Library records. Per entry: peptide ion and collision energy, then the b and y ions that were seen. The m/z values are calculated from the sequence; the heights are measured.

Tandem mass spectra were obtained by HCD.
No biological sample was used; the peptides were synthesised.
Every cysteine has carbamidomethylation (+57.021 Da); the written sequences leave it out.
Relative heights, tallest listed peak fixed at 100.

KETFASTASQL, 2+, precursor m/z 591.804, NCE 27
132.102 28% [y1], 258.145 6% [b2], 260.160 30% [y2], 289.153 1% [b5^2], 347.193 22% [y3], 359.193 9% [b3], 383.193 8% [b7^2], 418.230 5% [y4], 418.711 16% [b8^2], 462.227 27% [b9^2]
506.261 15% [b4], 519.277 7% [y5], 526.256 8% [b10^2], 577.298 41% [b5], 606.309 10% [y6], 664.330 26% [b6], 677.346 4% [y7], 765.378 40% [b7], 836.415 100% [b8], 923.447 51% [b9]
925.463 1% [y9], 1051.505 39% [b10]

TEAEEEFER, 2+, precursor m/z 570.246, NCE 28
175.119 10% [y1], 231.098 66% [b2], 302.135 15% [b3], 304.162 3% [y2], 431.177 4% [b4], 451.230 11% [y3], 580.273 14% [y4], 709.315 26% [y5], 838.358 25% [y6], 909.395 100% [y7]
1038.438 3% [y8]

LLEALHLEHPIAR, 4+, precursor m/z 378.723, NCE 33
175.119 31% [y1], 180.124 1% [y3^2], 227.175 8% [b2], 228.650 95% [y4^2], 246.156 41% [y2], 297.180 17% [y5^2], 324.851 17% [y8^3], 356.218 1% [b3], 359.240 47% [y3], 361.701 2% [y6^2]
362.545 5% [y9^3], 385.217 1% [b10^3], 386.224 4% [y10^3], 418.243 12% [y7^2], 427.255 1% [b4], 429.239 1% [y11^3], 456.293 100% [y4], 466.933 1% [y12^3], 486.772 54% [y8^2], 540.339 1% [b5]
543.314 7% [y9^2], 577.322 1% [b10^2], 578.833 9% [y10^2], 593.352 30% [y5], 643.354 6% [y11^2], 677.398 2% [b6], 722.394 29% [y6], 790.482 1% [b7], 835.478 28% [y7], 919.525 1% [b8]
972.537 5% [y8], 1085.621 1% [y9]

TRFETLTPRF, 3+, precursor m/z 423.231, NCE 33
166.086 7% [y1], 210.124 9% [y3^2], 258.156 16% [b2], 260.648 3% [y4^2], 267.637 2% [b4^2], 318.161 3% [b5^2], 322.187 7% [y2], 405.224 13% [b3], 419.240 100% [y3], 425.227 3% [b7^2]
520.288 62% [y4], 534.267 45% [b4], 633.372 13% [y5], 635.315 51% [b5], 734.420 4% [y6], 748.399 17% [b6]

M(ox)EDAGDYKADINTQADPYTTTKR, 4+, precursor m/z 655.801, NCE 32
175.119 11% [y1], 253.158 2% [y4^2], 277.085 19% [b2], 303.214 3% [y2], 303.682 5% [y5^2], 385.214 4% [y6^2], 392.112 19% [b3], 404.262 7% [y3], 433.740 100% [y7^2], 463.149 8% [b4]
463.682 1% [b8^2], 491.254 12% [y8^2], 499.200 1% [b9^2], 505.309 20% [y4], 520.171 2% [b5], 526.772 8% [y9^2], 556.714 9% [b10^2], 590.801 3% [y10^2], 606.357 61% [y5], 613.256 5% [b11^2]
635.198 10% [b6], 641.325 8% [y11^2], 662.669 3% [y17^3], 670.277 8% [b12^2], 698.347 7% [y12^2], 720.019 3% [y19^3], 720.801 5% [b13^2], 743.698 2% [y20^3], 754.889 2% [y13^2], 769.420 26% [y6]
782.040 4% [y21^3], 784.830 1% [b14^2], 798.261 4% [b7], 812.402 3% [y14^2], 847.921 8% [y15^2], 866.473 99% [y7], 877.862 1% [b16^2], 911.968 1% [y16^2], 926.356 1% [b8], 926.389 1% [b17^2]
981.500 22% [y8], 997.393 1% [b9], 1052.537 20% [y9], 1079.524 1% [y19^2], 1112.420 4% [b10], 1180.596 3% [y10], 1225.504 2% [b11], 1281.643 2% [y11], 1339.547 1% [b12], 1395.686 1% [y12]
1440.595 1% [b13]

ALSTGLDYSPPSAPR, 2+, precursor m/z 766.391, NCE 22
175.119 1% [y1], 185.128 7% [b2], 272.172 16% [y2], 343.209 5% [y3], 373.208 2% [b4], 430.230 9% [b5], 527.294 6% [y5], 543.314 10% [b6], 551.780 1% [y10^2], 580.291 1% [y11^2]
624.346 100% [y6], 630.815 15% [y12^2], 658.341 13% [b7], 674.331 31% [y13^2], 711.378 48% [y7], 730.873 2% [y14^2], 821.404 9% [b8], 874.442 28% [y8], 908.436 24% [b9], 989.469 45% [y9]
1005.489 2% [b10], 1102.542 14% [b11], 1102.553 14% [y10], 1159.574 21% [y11], 1189.573 2% [b12], 1260.611 13% [b13], 1260.622 13% [y12], 1347.654 8% [y13], 1357.663 1% [b14]

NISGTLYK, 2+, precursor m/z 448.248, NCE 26
147.113 5% [y1], 228.134 20% [b2], 262.658 1% [y4^2], 310.176 16% [y2], 315.166 2% [b3], 334.684 1% [y6^2], 391.226 1% [y7^2], 423.260 4% [y3], 473.235 1% [b5], 524.308 2% [y4]
581.329 10% [y5], 586.320 1% [b6], 668.361 100% [y6], 781.445 2% [y7]

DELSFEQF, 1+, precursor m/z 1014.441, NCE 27
166.086 25% [y1], 245.077 100% [b2], 294.145 75% [y2], 358.161 81% [b3], 423.187 29% [y3], 445.193 73% [b4], 570.256 22% [y4], 592.261 22% [b5], 657.288 16% [y5], 721.304 48% [b6]
770.372 10% [y6], 849.362 14% [b7]

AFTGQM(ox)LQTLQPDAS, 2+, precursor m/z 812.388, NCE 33
106.050 1% [y1], 177.087 6% [y2], 219.113 6% [b2], 292.114 6% [y3], 320.160 3% [b3], 389.167 100% [y4], 505.241 3% [b5], 517.225 5% [y5], 652.276 10% [b6], 765.360 6% [b7]
893.419 7% [b8], 994.466 7% [b9], 1107.550 5% [b10], 1235.609 3% [b11]

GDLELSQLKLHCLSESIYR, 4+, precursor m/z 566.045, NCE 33
173.056 25% [b2], 175.119 26% [y1], 286.140 13% [b3], 338.182 18% [y2], 532.280 4% [b14^3], 538.298 38% [y4], 578.638 24% [y14^3], 582.777 11% [y9^2], 616.333 22% [y15^3], 639.319 14% [y10^2]
659.347 15% [y16^3], 667.341 24% [y5], 697.042 6% [y17^3], 703.366 31% [y11^2], 754.373 69% [y6], 759.909 33% [y12^2], 867.454 100% [y14^2], 867.457 100% [y7], 923.996 21% [y15^2], 1027.488 32% [y8]
1164.547 17% [y9], 1277.631 5% [y10]

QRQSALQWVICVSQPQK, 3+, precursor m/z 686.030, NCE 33
147.113 16% [y1], 275.171 5% [y2], 286.151 13% [b5^2], 342.693 3% [b6^2], 372.224 100% [y3], 406.722 5% [b7^2], 423.711 4% [y7^2], 499.762 30% [b8^2], 500.258 16% [b4], 549.296 12% [b9^2]
571.295 27% [b5], 587.315 32% [y5], 684.379 28% [b6], 686.383 77% [y6], 812.437 100% [b7], 846.414 59% [y7], 959.498 67% [y8], 998.517 32% [b8], 1058.566 18% [y9], 1097.585 21% [b9]
1210.669 11% [b10], 1244.646 4% [y10]

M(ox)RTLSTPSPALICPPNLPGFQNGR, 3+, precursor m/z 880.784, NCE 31
175.119 13% [y1], 232.140 2% [y2], 346.183 3% [y3], 388.196 12% [y7^2], 444.738 2% [y8^2], 445.724 5% [b8^2], 474.242 5% [y4], 494.250 11% [b9^2], 518.276 4% [b4], 529.769 25% [b10^2]
550.286 9% [y10^2], 586.311 12% [b11^2], 598.812 95% [y11^2], 605.308 4% [b5], 621.310 3% [y5], 642.853 3% [b12^2], 678.332 7% [y6], 678.828 5% [y12^2], 706.355 22% [b6], 775.385 75% [y7]
827.430 3% [y15^2], 888.469 11% [y8], 890.440 26% [b8], 987.493 3% [b9], 1002.512 7% [y9], 1018.523 2% [y19^2], 1058.530 28% [b10], 1099.564 31% [y10], 1171.614 22% [b11], 1196.617 100% [y11]
1284.698 10% [b12], 1356.648 31% [y12], 1444.729 10% [b13], 1469.732 6% [y13]

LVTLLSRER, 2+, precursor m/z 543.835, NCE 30
175.119 97% [y1], 213.160 73% [b2], 304.162 10% [y2], 314.207 41% [b3], 330.693 3% [y5^2], 387.235 20% [y6^2], 427.292 15% [b4], 437.759 100% [y7^2], 460.263 5% [y3], 487.293 39% [y8^2]
540.376 5% [b5], 547.295 37% [y4], 660.379 30% [y5], 773.463 13% [y6], 783.509 13% [b7], 874.510 69% [y7], 912.551 58% [b8]

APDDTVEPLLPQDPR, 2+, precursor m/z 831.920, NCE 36
169.097 3% [b2], 175.119 7% [y1], 272.172 100% [y2], 284.124 3% [b3], 387.199 1% [y3], 399.151 5% [b4], 500.199 3% [b5], 599.267 2% [b6], 612.310 11% [y5], 725.394 2% [y6]
728.310 2% [b7], 838.478 1% [y7], 935.531 22% [y8], 938.447 1% [b9], 1064.573 8% [y9], 1163.642 3% [y10], 1264.690 2% [y11], 1494.743 1% [y13]